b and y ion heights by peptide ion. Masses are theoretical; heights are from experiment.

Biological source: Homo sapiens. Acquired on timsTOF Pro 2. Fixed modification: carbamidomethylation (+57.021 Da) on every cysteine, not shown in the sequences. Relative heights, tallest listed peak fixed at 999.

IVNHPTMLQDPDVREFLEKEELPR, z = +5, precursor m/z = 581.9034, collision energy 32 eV
	272.172:647 y2
	385.256:281 y3
	386.222:661 y6++
	514.298:408 y4
	580.819:661 y9++
	643.341:746 y5
	662.362:520 b6
	681.330:183 b12++
	771.436:450 y6
	772.925:324 y12++
	793.403:872 b7
	830.439:844 y13++
	878.965:408 y14++
	936.479:577 y15++
	1000.508:999 y16++
	1122.570:366 y18++
	1221.620:408 y20++

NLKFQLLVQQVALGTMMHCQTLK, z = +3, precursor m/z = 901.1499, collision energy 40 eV
	228.134:770 b2
	325.171:999 y5++
	361.245:651 y3
	478.800:238 b8++
	503.298:183 b4
	524.740:477 y8++
	542.829:211 b9++
	575.264:321 y9++
	603.775:202 y10++
	606.859:147 b10++
	656.393:431 b11++
	691.911:238 b12++
	809.399:110 y14++
	873.428:92 y15++
	956.593:403 b8
	958.528:92 b17++
	979.505:275 y17++
	1048.474:504 y8
	1084.651:183 b9
	1107.073:348 b19++
	1173.610:467 y20++
	1206.543:312 y10
	1212.710:92 b10
	1221.626:412 b21++
	1237.658:275 y21++
	1319.627:348 y11
	1390.664:394 y12
	1489.732:110 y13

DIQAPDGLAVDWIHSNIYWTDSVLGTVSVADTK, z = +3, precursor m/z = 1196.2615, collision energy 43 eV
	357.177:346 b3
	363.187:218 y3
	428.214:999 b4
	434.225:105 y4
	533.293:701 y5
	620.325:185 y6
	640.294:266 b6
	719.393:177 y7
	789.904:185 y15++
	820.441:508 y8
	877.463:81 y9
	881.436:387 b9
	923.460:475 b17++
	990.547:177 y10
	1004.992:604 b18++
	1089.615:89 y11
	1095.532:89 b11
	1206.069:338 b21++
	1299.119:435 b23++
	1304.140:516 y23++
	1353.674:250 y24++
	1355.661:298 b24++
	1389.193:193 y25++
	1392.722:161 y14
	1394.695:169 b13
	1580.285:89 y29++
	1615.804:89 y30++
	1618.786:81 b15
	1679.833:89 y31++

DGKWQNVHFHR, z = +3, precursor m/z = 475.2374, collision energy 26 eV
	298.656:208 y4++
	312.178:203 y2
	348.190:124 y5++
	405.212:326 y6++
	459.246:361 y3
	469.241:742 y7++
	483.233:653 b8++
	487.230:307 b4
	562.281:999 y8++
	596.305:361 y4
	615.289:49 b5
	625.297:242 b10++
	626.328:198 y9++
	695.374:297 y5
	729.331:153 b6
	809.417:54 y6
	828.400:129 b7
	937.475:49 y7
	1112.527:109 b9
	1123.554:119 y8

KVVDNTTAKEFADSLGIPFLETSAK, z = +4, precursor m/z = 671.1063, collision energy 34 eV
	305.182:833 y3
	406.230:962 y4
	442.266:694 b4
	446.742:999 y8++
	503.284:462 y9++
	535.272:435 y5
	543.793:407 b10++
	556.309:194 b5
	648.356:629 y6
	652.846:426 b12++
	753.875:296 b14++
	758.404:259 b7
	795.425:509 y7
	798.419:416 y15++
	829.441:185 b8
	838.928:222 b16++
	892.477:860 y8
	895.470:204 b17++
	1017.531:92 b19++
	1063.554:92 y20++
	1086.579:268 b10
	1304.684:453 b12

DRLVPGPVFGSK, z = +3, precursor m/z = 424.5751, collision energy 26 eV
	272.135:959 b2
	291.166:773 y3
	291.174:133 b5++
	385.219:426 b3
	394.719:506 y8++
	438.235:653 y4
	484.288:866 b4
	537.303:599 y5
	581.341:653 b5
	634.356:839 y6
	638.362:999 b6
	691.377:573 y7
	788.430:893 y8

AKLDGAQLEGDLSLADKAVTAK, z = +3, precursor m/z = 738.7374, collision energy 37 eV
	309.203:999 y6++
	313.223:367 b3
	319.198:285 y3
	418.266:122 y4
	428.250:571 b4
	458.777:785 y9++
	463.751:591 b9++
	489.303:357 y5
	502.293:500 y10++
	549.775:265 b11++
	556.309:112 b6
	558.835:591 y11++
	616.348:275 y12++
	617.398:326 y6
	644.859:714 y13++
	649.833:275 b13++
	684.367:714 b7
	709.380:510 y14++
	732.425:102 y7
	741.894:296 b15++
	797.452:469 b8
	803.462:785 y8
	829.952:979 y16++
	863.455:540 b17++
	893.981:285 y18++
	916.546:214 y9
	948.507:265 b19++
	951.494:500 y19++
	983.516:642 b10
	1003.578:235 y10
	1008.036:377 y20++
	1098.543:122 b11
	1116.662:102 y11
	1211.627:449 b12
	1231.689:112 y12
	1288.711:214 y13
	1298.659:102 b13
	1417.753:102 y14
	1530.837:102 y15

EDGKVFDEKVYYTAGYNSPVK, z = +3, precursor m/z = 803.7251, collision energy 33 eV
	245.077:586 b2
	343.234:608 y3
	430.193:391 b4
	430.266:510 y4
	524.751:423 b9++
	529.262:337 b5
	544.309:619 y5
	574.285:521 b10++
	631.806:652 y11++
	655.817:163 b11++
	676.330:597 b6
	681.340:803 y12++
	707.372:532 y6
	737.348:434 b12++
	764.394:554 y7
	787.872:282 b13++
	791.357:803 b7
	809.909:500 y14++
	823.391:293 b14++
	835.431:119 y8
	920.400:119 b8
	936.479:890 y9
	940.957:402 y16++
	990.491:423 y17++
	1033.971:521 b18++
	1048.495:109 b9
	1099.542:445 y10
	1132.031:380 b20++
	1147.563:999 b10
	1262.605:261 y11
	1310.626:228 b11
	1361.674:261 y12

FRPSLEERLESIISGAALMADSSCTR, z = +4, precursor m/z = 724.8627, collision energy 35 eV
	276.167:195 y2
	304.177:85 b2
	401.230:220 b3
	436.197:330 y3
	523.229:415 y4
	610.261:186 y5
	629.333:93 b10++
	672.849:423 b11++
	725.288:999 y6
	729.391:372 b12++
	785.933:813 b13++
	796.325:728 y7
	857.960:381 b15++
	893.478:262 b16++
	927.366:313 y8
	928.997:770 b17++
	985.539:406 b18++
	1040.450:322 y9
	1051.059:466 b19++
	1111.487:186 y10

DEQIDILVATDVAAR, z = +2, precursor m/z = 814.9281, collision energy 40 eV
	245.077:999 b2
	531.289:585 y5
	632.336:256 y6
	703.373:280 y7
	915.526:280 y9
	1028.610:463 y10
	1256.721:451 y12
	1384.779:512 y13

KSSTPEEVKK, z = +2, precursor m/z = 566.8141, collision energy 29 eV
	275.208:784 y2
	404.214:615 b4
	501.267:661 b5
	503.319:215 y4
	630.309:353 b6
	729.414:999 y6
	759.352:953 b7
	830.462:569 y7
	858.420:569 b8
	917.494:353 y8
	986.515:384 b9
	1004.526:753 y9

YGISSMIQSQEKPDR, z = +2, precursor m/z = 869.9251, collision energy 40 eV
	221.092:236 b2
	387.199:887 y3
	421.208:112 b4
	508.240:550 b5
	515.294:999 y4
	639.281:965 b6
	644.336:303 y5
	752.365:112 b7
	772.395:112 y6
	859.427:427 y7
	987.485:662 y8
	1100.569:561 y9
	1224.557:584 b11
	1231.610:225 y10
	1318.642:539 y11
	1352.651:258 b12
	1405.674:460 y12

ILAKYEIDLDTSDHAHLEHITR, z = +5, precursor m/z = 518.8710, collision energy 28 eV
	263.658:741 y4++
	276.167:484 y2
	389.251:618 y3
	453.251:721 y7++
	488.770:679 y8++
	526.310:999 y4
	557.299:731 y9++
	614.813:628 y10++
	638.345:474 b11++
	655.352:227 y5
	658.329:762 y11++
	708.853:577 y12++
	718.413:669 b6
	766.366:937 y13++
	768.436:103 y6
	822.908:618 y14++
	880.422:103 y15++
	905.495:113 y7
	946.524:216 b8
	976.532:134 y8
	1001.485:206 y17++
	1228.618:227 y10

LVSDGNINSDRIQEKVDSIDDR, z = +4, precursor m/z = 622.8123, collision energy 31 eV
	290.146:743 y2
	300.192:213 b3
	405.173:171 y3
	474.243:487 y8++
	605.289:623 y5
	642.831:188 b12++
	720.316:504 y6
	737.386:999 y12++
	819.384:563 y7
	838.416:444 y14++
	895.437:333 y15++
	947.479:102 y8
	951.979:196 y16++
	1009.001:376 y17++
	1037.512:666 y18++
	1076.522:529 y9
	1095.025:350 y19++
	1138.541:367 y20++